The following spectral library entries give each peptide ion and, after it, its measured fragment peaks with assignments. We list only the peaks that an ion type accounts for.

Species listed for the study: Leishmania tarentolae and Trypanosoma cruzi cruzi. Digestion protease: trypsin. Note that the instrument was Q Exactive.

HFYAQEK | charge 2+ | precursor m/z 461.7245
[84.045, 12][Imm-E-H2O] [84.081, 15][Imm-K-NH3] [101.071, 14][Imm-Q] [102.055, 8][Imm-E] [110.071, 100][Imm-H] [129.102, 13][y_1-H2O] [130.086, 15][y_1-NH3] [147.112, 14][y_1] [257.139, 29][a_2] [276.156, 6][y_2]
[285.134, 27][b_2] [311.140, 4][internal-FY] [329.146, 4][internal-AQE] [387.186, 4][y_3-NH3] [430.188, 10][b_3-H2O] [448.199, 5][b_3] [475.253, 5][y_4] [519.234, 9][b_4] [638.313, 12][y_5] [785.382, 11][y_6]
Match confidence: high